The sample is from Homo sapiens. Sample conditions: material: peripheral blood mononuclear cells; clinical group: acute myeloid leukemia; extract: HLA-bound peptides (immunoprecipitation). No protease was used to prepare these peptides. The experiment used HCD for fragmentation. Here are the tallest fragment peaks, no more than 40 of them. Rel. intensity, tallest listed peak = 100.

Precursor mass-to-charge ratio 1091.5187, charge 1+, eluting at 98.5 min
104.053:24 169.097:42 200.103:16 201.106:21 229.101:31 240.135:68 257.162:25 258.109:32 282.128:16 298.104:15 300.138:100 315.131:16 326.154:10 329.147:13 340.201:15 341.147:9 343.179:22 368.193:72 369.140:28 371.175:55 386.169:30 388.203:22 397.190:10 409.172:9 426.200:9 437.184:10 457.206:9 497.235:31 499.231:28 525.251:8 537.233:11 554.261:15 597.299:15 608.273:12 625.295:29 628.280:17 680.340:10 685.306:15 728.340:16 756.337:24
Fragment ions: immonium M = 104.053 | a2+ = 201.106 | b2+ = 229.101 | int PAA = 240.135 | int EGA = 258.109 | b3+ = 300.138 | int QEG = 315.131 | int AQE = 329.147 | a4+ = 343.179 | int PAAQ = 368.193 | b4+ = 371.175 | int AQEG = 386.169 | int PAAQE = 497.235 | b5+ = 499.231 | int PAAQEG = 554.261 | b6+ = 628.280 | b7+ = 685.306 | a8+ = 728.340 | b8+ = 756.337
Leading candidate: MPAAQEGAVAF
Confidence: confident, 99%
Chemical formula: C48H74N12O15S; Monoisotopic mass: 1090.5117 Da; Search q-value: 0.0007; Protein match: Tapasin (TAPBP, O15533); Taxon: Homo sapiens; Measured neutral mass: 1090.511 Da